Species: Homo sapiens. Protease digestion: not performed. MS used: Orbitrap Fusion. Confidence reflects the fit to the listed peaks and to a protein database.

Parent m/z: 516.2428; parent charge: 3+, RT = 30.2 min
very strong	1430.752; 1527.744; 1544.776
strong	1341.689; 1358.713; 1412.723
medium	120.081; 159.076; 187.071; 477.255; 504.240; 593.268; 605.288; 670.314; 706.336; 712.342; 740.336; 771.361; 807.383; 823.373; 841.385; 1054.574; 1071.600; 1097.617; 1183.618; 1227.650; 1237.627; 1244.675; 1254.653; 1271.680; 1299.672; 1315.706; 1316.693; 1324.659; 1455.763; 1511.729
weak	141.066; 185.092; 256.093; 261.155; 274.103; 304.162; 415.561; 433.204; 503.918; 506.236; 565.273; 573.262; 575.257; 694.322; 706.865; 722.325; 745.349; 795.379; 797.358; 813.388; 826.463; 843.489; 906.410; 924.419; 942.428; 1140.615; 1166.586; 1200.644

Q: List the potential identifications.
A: ERGYSFTTTAERE
Confidence: secure

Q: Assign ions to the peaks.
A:
120.081,imm F
304.162,y2
433.204,y3
504.240,y4
506.236,b4
565.273,a5
575.257,b5-H2O
593.268,b5
605.288,y5
706.336,y6
712.342,a6
722.325,b6-H2O
740.336,b6
807.383,y7
813.388,a7
823.373,b7-H2O
841.385,b7
924.419,b8-H2O
942.428,b8

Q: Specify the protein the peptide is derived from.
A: Actin, cytoplasmic 2 (ACTG1, P63261), residues 195 to 207; the same sequence is also encoded elsewhere (other genes: 1).

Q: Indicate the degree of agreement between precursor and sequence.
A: The calculated m/z is 516.2426, so the error is +0.4 ppm.

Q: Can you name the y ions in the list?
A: y2, y3, y4, y5, y6 and y7.

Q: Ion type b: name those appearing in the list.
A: b4, b5, b6, b7 and b8.